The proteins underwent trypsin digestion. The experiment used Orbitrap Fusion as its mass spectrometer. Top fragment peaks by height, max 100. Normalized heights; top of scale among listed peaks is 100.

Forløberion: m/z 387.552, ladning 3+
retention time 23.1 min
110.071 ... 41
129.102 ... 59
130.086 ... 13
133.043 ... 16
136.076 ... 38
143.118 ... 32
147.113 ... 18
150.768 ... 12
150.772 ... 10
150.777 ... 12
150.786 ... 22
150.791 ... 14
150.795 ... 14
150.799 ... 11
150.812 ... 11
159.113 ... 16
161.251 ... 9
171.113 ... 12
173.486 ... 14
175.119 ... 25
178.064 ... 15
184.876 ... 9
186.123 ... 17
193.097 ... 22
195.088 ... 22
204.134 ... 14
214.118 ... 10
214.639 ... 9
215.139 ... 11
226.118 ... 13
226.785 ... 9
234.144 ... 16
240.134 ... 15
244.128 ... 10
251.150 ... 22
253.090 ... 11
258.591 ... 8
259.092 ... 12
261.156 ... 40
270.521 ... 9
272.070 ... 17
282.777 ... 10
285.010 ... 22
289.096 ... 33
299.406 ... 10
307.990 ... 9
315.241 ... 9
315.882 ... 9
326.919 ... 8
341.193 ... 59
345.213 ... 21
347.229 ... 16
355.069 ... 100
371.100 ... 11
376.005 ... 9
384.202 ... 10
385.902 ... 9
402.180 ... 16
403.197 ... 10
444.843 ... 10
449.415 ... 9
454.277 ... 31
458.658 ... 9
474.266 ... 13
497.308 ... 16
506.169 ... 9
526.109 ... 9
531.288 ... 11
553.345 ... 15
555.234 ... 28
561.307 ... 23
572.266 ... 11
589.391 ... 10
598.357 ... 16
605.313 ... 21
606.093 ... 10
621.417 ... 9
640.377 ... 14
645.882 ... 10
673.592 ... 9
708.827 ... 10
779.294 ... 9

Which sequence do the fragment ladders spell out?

The precursor's neutral mass is 1159.634 Da, given m/z 387.552 and charge 3+.

Reading the y ions from the C-terminus, with water plus a proton (19.018) as the start:
y1 147.113: +128.095 = K
y2 204.134: +57.021 = G
y3 341.193: +137.059 = H
y4 454.277: +113.084 = L/I
y5 553.345: +99.068 = V
y6 640.377: +87.032 = S
Last y ion to whole peptide (MH+): 520.26 = a gap that this step does not resolve

Putting the steps together: [520.26]SVLHGK. This is not a full sequence. Mass does not tell L from I, so L stands for either.

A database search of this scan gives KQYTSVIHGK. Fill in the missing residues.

KQYT accounts for the 520.26 gap (calc. 520.265).
Calculated mass 1159.635 Da; observed 1159.634 Da.

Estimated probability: 0.99
Peak annotations: [(129.10, "y1-18"), (341.19, "y3"), (110.07, "immonium H"), (136.08, "immonium Y"), (454.28, "y4"), (147.11, "y1"), (186.12, "y2-18"), (553.35, "y5"), (240.13, "b2-17"), (204.13, "y2"), (640.38, "y6"), (130.09, "y1-17"), (403.20, "b3-17")]